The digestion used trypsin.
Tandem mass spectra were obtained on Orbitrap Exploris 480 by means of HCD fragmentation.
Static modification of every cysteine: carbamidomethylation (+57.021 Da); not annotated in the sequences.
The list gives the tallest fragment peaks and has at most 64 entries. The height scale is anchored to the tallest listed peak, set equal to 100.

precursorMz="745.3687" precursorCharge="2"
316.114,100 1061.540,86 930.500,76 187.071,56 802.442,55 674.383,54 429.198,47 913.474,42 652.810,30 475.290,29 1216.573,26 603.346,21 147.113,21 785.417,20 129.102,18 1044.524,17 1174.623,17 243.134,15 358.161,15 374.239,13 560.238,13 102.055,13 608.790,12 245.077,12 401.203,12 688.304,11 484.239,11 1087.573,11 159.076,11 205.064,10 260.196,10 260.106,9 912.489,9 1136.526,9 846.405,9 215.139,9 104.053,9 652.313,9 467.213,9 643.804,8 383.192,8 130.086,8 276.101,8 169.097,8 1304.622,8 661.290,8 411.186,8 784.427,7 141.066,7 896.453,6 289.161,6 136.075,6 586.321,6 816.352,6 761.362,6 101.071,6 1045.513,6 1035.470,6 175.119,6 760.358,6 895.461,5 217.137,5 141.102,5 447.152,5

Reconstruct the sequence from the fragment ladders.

The precursor ion at m/z 745.3687 carries charge 2+, so its neutral mass is 1488.723 Da.

y series, read from the C-terminus, beginning at water plus a proton (19.018):
y1 147.113: +128.095 = K
y2 260.196: +113.083 = L/I
y3 374.239: +114.043 = N
y4 475.290: +101.051 = T
y5 603.346: +128.056 = Q
y6 674.383: +71.037 = A
y7 802.442: +128.059 = Q
y8 930.500: +128.058 = Q
y9 1061.540: +131.040 = M
y10 1174.623: +113.083 = L/I
Difference between MH+ and the last y ion: 315.11 = tentatively E + W, order unknown

Start at 1.007 (a proton) and follow the b series from the N-terminus:
b(n) 187.071: +186.064 = tentatively W, or A + D, or E + G, order unknown
b(n) 316.114: +129.043 = E
b(n) 429.198: +113.084 = L/I
b(n) 560.238: +131.040 = M
b(n) 816.352: +256.114 = a mass that would fit Q + Q

Together the steps give <gap 186.064>ELMQQAQTNLK, with each open stretch written as its mass. Mass does not tell L from I, so L stands for either.

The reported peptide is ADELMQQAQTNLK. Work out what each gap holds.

The gap of 186.064 is AD, calculated 186.064.
The whole peptide comes to 1488.724 Da, against 1488.723 measured.

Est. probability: 0.99
Peak annotations: 101.07 -> imm(Q); 102.06 -> imm(E); 104.05 -> imm(M); 129.10 -> y1-H2O+; 130.09 -> y1-NH3+; 147.11 -> y1+; 159.08 -> a2+; 187.07 -> b2+; 215.14 -> internal EL-CO; 243.13 -> internal EL; 245.08 -> internal DE; 260.11 -> internal MQ; 260.20 -> y2+; 316.11 -> b3+; 358.16 -> internal DEL; 374.24 -> y3+; 401.20 -> a4+; 411.19 -> b4-H2O+; 429.20 -> b4+; 475.29 -> y4+; 560.24 -> b5+; 586.32 -> y5-NH3+; 603.35 -> y5+; 674.38 -> y6+; 784.43 -> y7-H2O+; 785.42 -> y7-NH3+; 802.44 -> y7+; 816.35 -> b7+; 912.49 -> y8-H2O+; 913.47 -> y8-NH3+; 930.50 -> y8+; 1061.54 -> y9+; 1174.62 -> y10+